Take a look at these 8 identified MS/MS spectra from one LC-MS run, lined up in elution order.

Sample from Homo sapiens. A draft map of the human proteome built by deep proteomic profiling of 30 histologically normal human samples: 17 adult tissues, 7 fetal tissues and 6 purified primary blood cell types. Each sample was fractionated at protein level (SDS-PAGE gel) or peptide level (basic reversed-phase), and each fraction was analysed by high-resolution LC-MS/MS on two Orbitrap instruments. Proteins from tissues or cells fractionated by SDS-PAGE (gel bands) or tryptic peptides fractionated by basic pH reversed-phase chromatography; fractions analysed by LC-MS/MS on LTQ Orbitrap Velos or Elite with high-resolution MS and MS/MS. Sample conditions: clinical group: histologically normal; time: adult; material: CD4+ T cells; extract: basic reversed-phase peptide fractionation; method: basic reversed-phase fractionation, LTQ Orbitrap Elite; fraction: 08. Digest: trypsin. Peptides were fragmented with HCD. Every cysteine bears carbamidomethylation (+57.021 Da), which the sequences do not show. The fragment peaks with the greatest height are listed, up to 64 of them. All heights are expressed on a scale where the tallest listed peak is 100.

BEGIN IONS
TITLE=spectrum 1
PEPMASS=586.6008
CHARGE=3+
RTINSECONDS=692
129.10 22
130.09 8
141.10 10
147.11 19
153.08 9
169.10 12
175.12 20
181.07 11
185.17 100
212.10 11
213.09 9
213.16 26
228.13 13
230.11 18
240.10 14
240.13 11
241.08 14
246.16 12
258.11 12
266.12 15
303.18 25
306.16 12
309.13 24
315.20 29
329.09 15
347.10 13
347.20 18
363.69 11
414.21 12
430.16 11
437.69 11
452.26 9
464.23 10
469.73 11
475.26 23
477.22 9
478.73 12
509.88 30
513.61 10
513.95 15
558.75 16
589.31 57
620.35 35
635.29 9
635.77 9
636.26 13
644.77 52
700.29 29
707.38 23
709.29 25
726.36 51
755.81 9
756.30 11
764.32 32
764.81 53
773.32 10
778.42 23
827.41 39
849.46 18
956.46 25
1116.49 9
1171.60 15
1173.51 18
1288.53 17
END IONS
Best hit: IVQEN(+0.98)GCETHNQTAR
Est. probability: 0.99
Modified residues: deamidation on N5 | Monoisotopic mass: 1756.7799 Da | Protein match: T-cell activation Rho GTPase-activating protein (TAGAP, Q8N103)
Fragment ions: 175.12 is y1, 185.17 is a2, 212.10 is internal-QT-H2O, 213.16 is b2, 228.13 is internal-VQ, 230.11 is internal-QT, 240.10 is internal-QE-H2O, 246.16 is y2, 258.11 is internal-QE, 347.20 is y3, 363.69 is y6++, 414.21 is y7++, 430.16 is internal-QEN(+0.98)G, 469.73 is y8-H2O++, 475.26 is y4, 478.73 is y8++, 558.75 is y9++, 589.31 is y5, 635.77 is y11-H2O++, 636.26 is y11-NH3++, 644.77 is y11++, 700.29 is y12-H2O++, 709.29 is y12++, 726.36 is y6, 764.32 is y13-H2O++, 764.81 is y13-NH3++, 773.32 is y13++, 827.41 is y7, 956.46 is y8, 1116.49 is y9, 1173.51 is y10, 1288.53 is y11

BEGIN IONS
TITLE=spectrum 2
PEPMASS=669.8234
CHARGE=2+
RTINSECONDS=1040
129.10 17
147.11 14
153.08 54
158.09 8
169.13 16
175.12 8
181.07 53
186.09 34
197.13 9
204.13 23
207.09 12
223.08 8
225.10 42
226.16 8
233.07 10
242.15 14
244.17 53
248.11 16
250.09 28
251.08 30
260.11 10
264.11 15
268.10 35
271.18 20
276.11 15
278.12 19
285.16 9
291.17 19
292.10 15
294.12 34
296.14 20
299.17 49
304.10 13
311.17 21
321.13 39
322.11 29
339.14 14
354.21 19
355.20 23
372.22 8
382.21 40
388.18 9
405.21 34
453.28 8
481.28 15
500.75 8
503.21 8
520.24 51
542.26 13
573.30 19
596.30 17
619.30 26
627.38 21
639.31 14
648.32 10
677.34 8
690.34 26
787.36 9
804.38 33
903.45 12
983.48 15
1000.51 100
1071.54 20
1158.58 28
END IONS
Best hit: (+43.01)-HSAPVNAVDNSGK
Est. probability: 0.99
Modified residues: carbamylation on the N-terminus | Monoisotopic mass: 1337.6324 Da | Protein match: Serine/threonine-protein phosphatase 6 regulatory ankyrin repeat subunit B (ANKRD44, Q8N8A2)
Fragment ions: 129.10 is y1-H2O, 147.11 is y1, 153.08 is a1, 158.09 is internal-NA-CO, 169.13 is internal-PV-CO, 181.07 is b1, 186.09 is internal-NA, 197.13 is internal-PV, 204.13 is y2, 250.09 is b2-H2O, 268.10 is b2, 285.16 is internal-VNA, 291.17 is y3, 311.17 is internal-PVN, 321.13 is b3-H2O, 339.14 is b3, 355.20 is internal-SAPV, 382.21 is internal-APVN, 388.18 is y4-NH3, 405.21 is y4, 481.28 is internal-PVNAV, 500.75 is y10++, 503.21 is y5-NH3, 520.24 is y5, 596.30 is internal-PVNAVD, 619.30 is y6, 690.34 is y7, 787.36 is y8-NH3, 804.38 is y8, 903.45 is y9, 983.48 is y10-NH3, 1000.51 is y10, 1071.54 is y11, 1158.58 is y12

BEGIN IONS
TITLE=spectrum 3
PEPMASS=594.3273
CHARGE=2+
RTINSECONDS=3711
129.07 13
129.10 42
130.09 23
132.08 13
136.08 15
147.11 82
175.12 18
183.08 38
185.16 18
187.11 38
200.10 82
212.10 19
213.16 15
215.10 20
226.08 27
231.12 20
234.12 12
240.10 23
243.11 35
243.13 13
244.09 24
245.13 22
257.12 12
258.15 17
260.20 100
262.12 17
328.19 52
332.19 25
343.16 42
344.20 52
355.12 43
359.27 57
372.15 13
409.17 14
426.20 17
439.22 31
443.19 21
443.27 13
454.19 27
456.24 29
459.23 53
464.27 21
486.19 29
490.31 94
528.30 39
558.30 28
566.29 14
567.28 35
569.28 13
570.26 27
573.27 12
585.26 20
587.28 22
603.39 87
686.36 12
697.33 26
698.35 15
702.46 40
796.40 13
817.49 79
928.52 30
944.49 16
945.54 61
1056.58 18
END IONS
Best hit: (+43.01)-AQQDVIMVLK
Est. probability: 0.99
Modified residues: carbamylation on the N-terminus | Monoisotopic mass: 1186.6380 Da | Protein match: Lipopolysaccharide-responsive and beige-like anchor protein (LRBA, P50851)
Fragment ions: 129.10 is y1-H2O, 130.09 is y1-NH3, 147.11 is y1, 185.16 is internal-VI-CO, 187.11 is internal-DV-CO, 213.16 is internal-VI, 215.10 is internal-DV, 226.08 is b2-NH3, 231.12 is internal-MV, 243.11 is b2, 244.09 is internal-QD, 245.13 is internal-IM, 257.12 is internal-QQ, 260.20 is y2, 328.19 is internal-DVI, 343.16 is internal-QDV, 344.20 is internal-VIM, 359.27 is y3, 372.15 is internal-QQD, 443.27 is internal-VIMV, 456.24 is internal-QDVI, 459.23 is internal-DVIM, 464.27 is y8-H2O++, 486.19 is b4, 490.31 is y4, 528.30 is y9-H2O++, 585.26 is b5, 603.39 is y5, 702.46 is y6, 817.49 is y7, 928.52 is y8-NH3, 945.54 is y8, 1056.58 is y9-NH3

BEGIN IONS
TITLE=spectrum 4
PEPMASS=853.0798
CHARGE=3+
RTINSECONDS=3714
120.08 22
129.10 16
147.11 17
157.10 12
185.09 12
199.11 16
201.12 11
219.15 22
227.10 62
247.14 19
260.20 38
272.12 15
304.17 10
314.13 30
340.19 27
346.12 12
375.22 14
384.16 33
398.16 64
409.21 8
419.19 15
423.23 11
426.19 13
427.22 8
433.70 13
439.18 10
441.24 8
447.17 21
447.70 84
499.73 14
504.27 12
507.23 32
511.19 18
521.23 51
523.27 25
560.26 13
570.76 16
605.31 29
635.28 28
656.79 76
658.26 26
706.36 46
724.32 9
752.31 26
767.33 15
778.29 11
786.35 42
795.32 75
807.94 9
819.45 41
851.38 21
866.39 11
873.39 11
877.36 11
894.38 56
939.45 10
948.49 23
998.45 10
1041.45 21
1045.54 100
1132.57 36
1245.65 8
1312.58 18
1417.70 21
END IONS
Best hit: (+43.01)-SQDHFHVFVGDLSPEITTEDIK
Est. probability: 0.99
Modified residues: carbamylation on the N-terminus | Monoisotopic mass: 2556.2132 Da | Protein match: Cytotoxic granule associated RNA binding protein TIA1 (TIA1, P31483)
Fragment ions: 120.08 is imm F, 129.10 is y1-H2O, 147.11 is y1, 157.10 is internal-VG, 185.09 is internal-SP, 199.11 is internal-PE-CO, 201.12 is internal-LS, 219.15 is internal-VF-CO, 227.10 is internal-PE, 247.14 is internal-VF, 260.20 is y2, 272.12 is internal-VGD, 304.17 is internal-FVG, 314.13 is internal-SPE, 340.19 is internal-PEI, 346.12 is internal-TED, 375.22 is y3, 398.16 is b6++, 419.19 is internal-FVGD, 427.22 is internal-LSPE, 439.18 is b7-NH3++, 441.24 is internal-PEIT, 447.17 is internal-TTED, 447.70 is b7++, 504.27 is y4, 511.19 is b4, 521.23 is b8++, 523.27 is y9++, 570.76 is b9++, 605.31 is y5, 656.79 is b11++, 658.26 is b5, 706.36 is y6, 767.33 is a6, 778.29 is b6-NH3, 795.32 is b6, 819.45 is y7, 866.39 is a7, 877.36 is b7-NH3, 894.38 is b7, 948.49 is y8, 1041.45 is b8, 1045.54 is y9, 1132.57 is y10, 1245.65 is y11, 1312.58 is b11, 1417.70 is y13

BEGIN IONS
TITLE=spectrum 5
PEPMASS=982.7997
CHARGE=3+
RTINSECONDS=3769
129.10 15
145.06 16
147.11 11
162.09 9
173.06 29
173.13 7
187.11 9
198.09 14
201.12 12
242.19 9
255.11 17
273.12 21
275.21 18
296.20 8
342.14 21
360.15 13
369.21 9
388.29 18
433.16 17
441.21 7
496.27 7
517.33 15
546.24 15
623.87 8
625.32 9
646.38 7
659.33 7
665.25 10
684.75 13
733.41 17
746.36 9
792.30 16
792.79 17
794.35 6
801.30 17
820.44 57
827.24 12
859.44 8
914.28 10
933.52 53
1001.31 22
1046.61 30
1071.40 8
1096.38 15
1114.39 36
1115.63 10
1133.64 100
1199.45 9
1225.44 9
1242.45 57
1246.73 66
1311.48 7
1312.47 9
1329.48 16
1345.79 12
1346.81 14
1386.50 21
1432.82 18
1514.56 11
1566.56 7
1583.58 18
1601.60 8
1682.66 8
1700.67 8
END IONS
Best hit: (+43.01)-EDDDGDHSSLQSGQSVISLLSSEELKK
Est. probability: 0.99
Modified residues: carbamylation on the N-terminus | Monoisotopic mass: 2945.3738 Da | Protein match: Pro-interleukin-16 (IL16, Q14005)
Fragment ions: 129.10 is y1-H2O, 145.06 is a1, 147.11 is y1, 173.06 is b1, 173.13 is internal-SL-CO, 187.11 is internal-SV, 201.12 is internal-SL, 242.19 is internal-LK, 255.11 is internal-QSG-H2O, 273.12 is internal-QSG, 275.21 is y2, 360.15 is internal-SGQS, 388.29 is y3, 433.16 is internal-SSEE, 517.33 is y4, 623.87 is y11++, 646.38 is y5, 665.25 is b12++, 684.75 is b13-H2O++, 733.41 is y6, 792.30 is b15-H2O++, 792.79 is b15-NH3++, 801.30 is b15++, 820.44 is y7, 827.24 is b7, 914.28 is b8, 933.52 is y8, 1001.31 is b9, 1046.61 is y9, 1096.38 is b10-H2O, 1114.39 is b10, 1115.63 is y10-H2O, 1133.64 is y10, 1242.45 is b11, 1246.73 is y11, 1311.48 is b12-H2O, 1312.47 is b12-H2O isotope, 1329.48 is b12, 1345.79 is y12, 1386.50 is b13, 1432.82 is y13, 1514.56 is b14, 1583.58 is b15-H2O, 1601.60 is b15, 1682.66 is b16-H2O, 1700.67 is b16

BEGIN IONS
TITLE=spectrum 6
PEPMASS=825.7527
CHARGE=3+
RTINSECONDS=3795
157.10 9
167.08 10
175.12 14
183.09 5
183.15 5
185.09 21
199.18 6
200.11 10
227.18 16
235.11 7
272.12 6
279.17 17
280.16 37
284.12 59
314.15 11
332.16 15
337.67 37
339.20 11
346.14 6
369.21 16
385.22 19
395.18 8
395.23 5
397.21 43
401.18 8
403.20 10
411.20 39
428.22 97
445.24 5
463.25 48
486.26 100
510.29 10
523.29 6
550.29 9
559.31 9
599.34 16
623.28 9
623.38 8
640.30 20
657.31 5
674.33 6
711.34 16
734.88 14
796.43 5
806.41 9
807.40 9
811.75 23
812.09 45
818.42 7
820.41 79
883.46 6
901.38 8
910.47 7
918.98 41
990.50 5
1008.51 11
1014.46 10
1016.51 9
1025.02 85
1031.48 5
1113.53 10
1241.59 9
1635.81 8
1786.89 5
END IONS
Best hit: (+42.01)-RLDPDAIPSPIQVIEDDRNNR
Est. probability: 0.90
Modified residues: acetylation on the N-terminus | Monoisotopic mass: 2474.2514 Da | Protein match: Protein transport protein Sec24C (SEC24C, P53992)
Fragment ions: 175.12 is y1, 280.16 is y4++, 284.12 is internal-PDA, 337.67 is y5++, 339.20 is internal-PIQ, 369.21 is internal-AIPS, 395.18 is y6++, 395.23 is internal-IPSP, 397.21 is internal-PDAI, 403.20 is y3, 523.29 is internal-PSPIQ, 559.31 is y4, 657.31 is y5-NH3, 674.33 is y5, 734.88 is y12++, 806.41 is b7-NH3, 883.46 is y15++, 901.38 is y7-NH3, 910.47 is y16-NH3++, 918.98 is y16++, 990.50 is b9-NH3, 1014.46 is y8-NH3, 1016.51 is y18-NH3++, 1025.02 is y18++, 1031.48 is y8, 1113.53 is y9-NH3, 1241.59 is y10-NH3, 1635.81 is y14-NH3

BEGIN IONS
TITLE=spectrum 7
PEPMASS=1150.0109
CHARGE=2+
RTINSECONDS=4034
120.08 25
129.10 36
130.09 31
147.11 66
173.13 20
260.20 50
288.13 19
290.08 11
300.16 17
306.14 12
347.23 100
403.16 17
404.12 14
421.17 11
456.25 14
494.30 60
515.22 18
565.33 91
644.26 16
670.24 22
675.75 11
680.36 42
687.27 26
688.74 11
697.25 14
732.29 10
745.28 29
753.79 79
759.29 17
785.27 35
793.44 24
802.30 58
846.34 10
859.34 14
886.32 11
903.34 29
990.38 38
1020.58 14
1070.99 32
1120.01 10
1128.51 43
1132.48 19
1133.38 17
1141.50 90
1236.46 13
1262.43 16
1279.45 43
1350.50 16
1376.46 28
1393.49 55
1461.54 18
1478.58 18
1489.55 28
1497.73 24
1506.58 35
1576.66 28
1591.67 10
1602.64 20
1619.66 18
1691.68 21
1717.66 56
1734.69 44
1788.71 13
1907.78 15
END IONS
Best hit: (+43.01)-DAERGDDTSCENLLDAFSIK
Est. probability: 0.99
Modified residues: carbamylation on the N-terminus | Monoisotopic mass: 2298.0070 Da | Protein match: Nesprin-2 (SYNE2, Q8WXH0)
Fragment ions: 120.08 is imm F, 129.10 is y1-H2O, 130.09 is y1-NH3, 147.11 is y1, 260.20 is y2, 288.13 is internal-AFS-H2O, 290.08 is internal-CE, 300.16 is internal-LDA, 306.14 is internal-AFS, 347.23 is y3, 404.12 is internal-CEN, 421.17 is internal-DAFS, 456.25 is internal-NLLD, 494.30 is y4, 515.22 is b4, 565.33 is y5, 670.24 is b6-NH3, 680.36 is y6, 687.27 is b6, 688.74 is b12-NH3++, 697.25 is b12++, 745.28 is b13-NH3++, 753.79 is b13++, 785.27 is b7-NH3, 793.44 is y7, 802.30 is b7, 859.34 is b15-NH3++, 886.32 is b8-NH3, 903.34 is b8, 990.38 is b9, 1020.58 is y9, 1070.99 is y19++, 1133.38 is b10-NH3, 1141.50 is prec-NH3++, 1262.43 is b11-NH3, 1279.45 is b11, 1376.46 is b12-NH3, 1393.49 is b12, 1478.58 is a13, 1489.55 is b13-NH3, 1497.73 is y13, 1506.58 is b13, 1591.67 is a14, 1602.64 is b14-NH3, 1619.66 is b14, 1717.66 is b15-NH3, 1734.69 is b15, 1788.71 is b16-NH3

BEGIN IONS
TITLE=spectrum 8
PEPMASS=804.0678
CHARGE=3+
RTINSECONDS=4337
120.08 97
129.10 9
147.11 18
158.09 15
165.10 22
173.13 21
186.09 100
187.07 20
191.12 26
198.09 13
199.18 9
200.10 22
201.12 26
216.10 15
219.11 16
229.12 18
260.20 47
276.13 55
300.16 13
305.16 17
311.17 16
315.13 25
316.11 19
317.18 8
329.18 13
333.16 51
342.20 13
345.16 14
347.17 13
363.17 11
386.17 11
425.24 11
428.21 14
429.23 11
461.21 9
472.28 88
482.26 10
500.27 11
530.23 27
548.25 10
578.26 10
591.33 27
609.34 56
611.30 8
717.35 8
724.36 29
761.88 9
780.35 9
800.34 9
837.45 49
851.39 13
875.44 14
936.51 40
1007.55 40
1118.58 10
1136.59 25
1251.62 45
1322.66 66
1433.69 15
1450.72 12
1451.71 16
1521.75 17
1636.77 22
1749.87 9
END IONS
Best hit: (+43.01)-AAFQSLLDAQADEAVLDHPDLK
Est. probability: 0.99
Modified residues: carbamylation on the N-terminus | Monoisotopic mass: 2409.1812 Da | Protein match: COMM domain-containing protein 3 (COMMD3, Q9UBI1)
Fragment ions: 120.08 is imm F, 129.10 is y1-H2O, 147.11 is y1, 158.09 is a2, 173.13 is internal-SL-CO, 186.09 is b2, 187.07 is internal-DA, 191.12 is internal-AF-CO, 198.09 is internal-QS-H2O, 200.10 is internal-AQ, 201.12 is internal-SL, 216.10 is internal-QS, 219.11 is internal-AF, 229.12 is internal-LD, 260.20 is y2, 276.13 is internal-FQ, 300.16 is internal-LDA, 305.16 is a3, 311.17 is internal-QSL-H2O, 315.13 is internal-DAQ, 316.11 is internal-ADE, 329.18 is internal-QSL, 333.16 is b3, 342.20 is internal-LLD, 345.16 is internal-FQS-H2O, 347.17 is internal-AFQ, 363.17 is internal-FQS, 386.17 is internal-DAQA, 428.21 is internal-LDAQ, 429.23 is internal-SLLD, 461.21 is b4, 472.28 is y4, 530.23 is b5-H2O, 548.25 is b5, 591.33 is y5-H2O, 609.34 is y5, 717.35 is y13-NH3++, 724.36 is y6, 837.45 is y7, 875.44 is y16++, 936.51 is y8, 1007.55 is y9, 1118.58 is y10-H2O, 1136.59 is y10, 1251.62 is y11, 1322.66 is y12, 1433.69 is y13-NH3, 1450.72 is y13, 1451.71 is y13 isotope, 1521.75 is y14, 1636.77 is y15, 1749.87 is y16